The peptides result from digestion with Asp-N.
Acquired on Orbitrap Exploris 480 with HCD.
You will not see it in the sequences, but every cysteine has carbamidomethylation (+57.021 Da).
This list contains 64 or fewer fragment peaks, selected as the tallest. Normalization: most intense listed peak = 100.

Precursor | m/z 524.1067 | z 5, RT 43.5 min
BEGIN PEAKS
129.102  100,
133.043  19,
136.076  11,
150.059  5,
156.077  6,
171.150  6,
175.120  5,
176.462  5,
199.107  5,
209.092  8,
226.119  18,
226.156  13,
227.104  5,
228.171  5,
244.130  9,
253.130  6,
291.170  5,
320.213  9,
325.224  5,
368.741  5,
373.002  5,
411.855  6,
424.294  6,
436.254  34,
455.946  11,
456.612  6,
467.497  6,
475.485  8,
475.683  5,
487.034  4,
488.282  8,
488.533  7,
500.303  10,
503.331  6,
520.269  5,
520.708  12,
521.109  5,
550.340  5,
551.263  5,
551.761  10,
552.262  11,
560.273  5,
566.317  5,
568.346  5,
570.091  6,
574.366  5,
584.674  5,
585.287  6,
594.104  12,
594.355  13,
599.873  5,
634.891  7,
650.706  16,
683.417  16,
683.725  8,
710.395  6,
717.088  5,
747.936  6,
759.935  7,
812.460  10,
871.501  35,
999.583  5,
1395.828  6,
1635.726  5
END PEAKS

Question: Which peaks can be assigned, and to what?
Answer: y1+ +R = 175.120 | y4+ +SIK = 503.331 | y5+ +A = 574.366 | y8+ +PEA = 871.501 | y8++ = 436.254 | y8+++ = 291.170 | y9+ +K = 999.583 | y9++ = 500.303 | y12++ +AVV = 634.891 | y13++ +P = 683.417 | y13+++ = 455.946 | y14++ +E = 747.936 | y15++ +E = 812.460 | y16+++ +K = 584.674 | y18+++ +PT = 650.706 | y19+++ +V = 683.725 | y22^5 +PKV = 475.485 | b2+ +DK = 244.130 | b5+ +PKV = 568.346 | b13++ = 710.395 | b14++ +V = 759.935 | b2-H2O+ = 226.119 | b2-NH3+ = 227.104 | b5-H2O+ = 550.340 | precursor-NH3^5 = 520.708 | internal PT = 199.107 | internal KP = 226.156 | internal KV = 228.171 | internal PKV = 325.224 | internal PKVV = 424.294 | internal PTKEE = 585.287 | y22^5 M+1 = 475.683

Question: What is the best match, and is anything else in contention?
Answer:
#1 DKPKVVPTKEEPAVVKPEAASIKR 0.98